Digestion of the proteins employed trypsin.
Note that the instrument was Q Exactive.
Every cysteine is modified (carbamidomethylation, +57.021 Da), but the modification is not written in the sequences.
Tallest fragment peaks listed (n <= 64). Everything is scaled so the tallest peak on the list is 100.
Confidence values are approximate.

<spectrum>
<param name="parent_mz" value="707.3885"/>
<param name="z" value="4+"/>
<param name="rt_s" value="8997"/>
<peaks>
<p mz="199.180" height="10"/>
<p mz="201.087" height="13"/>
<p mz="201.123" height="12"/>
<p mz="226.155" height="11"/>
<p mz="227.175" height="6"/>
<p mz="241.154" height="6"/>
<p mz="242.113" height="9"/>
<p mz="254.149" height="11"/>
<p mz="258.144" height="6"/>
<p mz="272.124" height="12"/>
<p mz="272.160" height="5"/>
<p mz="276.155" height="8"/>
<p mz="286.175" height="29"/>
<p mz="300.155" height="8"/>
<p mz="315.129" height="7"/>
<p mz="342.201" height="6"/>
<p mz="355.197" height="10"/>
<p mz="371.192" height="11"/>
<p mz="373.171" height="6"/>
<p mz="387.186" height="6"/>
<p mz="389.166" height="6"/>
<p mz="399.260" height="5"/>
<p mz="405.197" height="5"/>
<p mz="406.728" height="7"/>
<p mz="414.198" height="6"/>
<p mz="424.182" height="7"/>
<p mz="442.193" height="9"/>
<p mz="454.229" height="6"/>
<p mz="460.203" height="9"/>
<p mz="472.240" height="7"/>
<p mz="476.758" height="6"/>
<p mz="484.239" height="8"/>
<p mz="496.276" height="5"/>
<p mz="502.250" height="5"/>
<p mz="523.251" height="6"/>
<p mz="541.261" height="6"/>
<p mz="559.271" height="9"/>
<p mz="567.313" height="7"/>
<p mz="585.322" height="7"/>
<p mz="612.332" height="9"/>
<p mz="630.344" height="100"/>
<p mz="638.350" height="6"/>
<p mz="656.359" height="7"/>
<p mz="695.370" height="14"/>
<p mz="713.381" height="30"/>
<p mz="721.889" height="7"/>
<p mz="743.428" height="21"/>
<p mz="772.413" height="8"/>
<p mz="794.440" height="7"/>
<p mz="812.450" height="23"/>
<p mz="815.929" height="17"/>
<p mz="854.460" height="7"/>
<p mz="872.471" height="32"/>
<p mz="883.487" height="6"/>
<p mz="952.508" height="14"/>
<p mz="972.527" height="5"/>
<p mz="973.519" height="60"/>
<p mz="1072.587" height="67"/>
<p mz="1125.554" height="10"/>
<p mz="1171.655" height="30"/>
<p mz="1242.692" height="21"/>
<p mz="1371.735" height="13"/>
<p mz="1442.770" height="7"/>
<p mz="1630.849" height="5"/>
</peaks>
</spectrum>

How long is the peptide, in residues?
Length: 28 residues.

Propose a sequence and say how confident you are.
TALLDAAGVASLLSTAEAVVTEIPKEEK
Probability correct: 99%

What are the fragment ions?
LL-CO internal 199.180; AE internal 201.087; SL internal 201.123; PK internal 226.155; LL internal 227.175; ASL-H2O internal 254.149; y2-H2O 258.144; AEA internal 272.124; ASL internal 272.160; y2 276.155; b3 286.175; LDA internal 300.155; DAAG internal 315.129; LLD internal 342.201; PKE internal 355.197; LDAA internal 371.192; TAEA internal 373.171; y3-H2O 387.186; STAE internal 389.166; b4 399.260; y3 405.197; PKEE internal 484.239; b5-H2O 496.276; b6-H2O 567.313; b6 585.322; y5-H2O 612.332; y5 630.344; b7-H2O 638.350; b7 656.359; b8-H2O 695.370; b8 713.381; y13^2 721.889; y6 743.428; y14^2 772.413; b9-H2O 794.440; b9 812.450; y15^2 815.929; y7-H2O 854.460; y7 872.471; b10 883.487; b11-H2O 952.508; y18^2 972.527; y8 973.519; y9 1072.587; y10 1171.655; y11 1242.692; y12 1371.735; y13 1442.770; y15 1630.849

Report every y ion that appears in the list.
y2, y3, y5, y6, y7, y8, y9, y10, y11, y12, y13, y14, y15 and y18.

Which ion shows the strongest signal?
The identity of the m/z 630.344 peak is y5: the last 5 residues (PKEEK), charge 1+.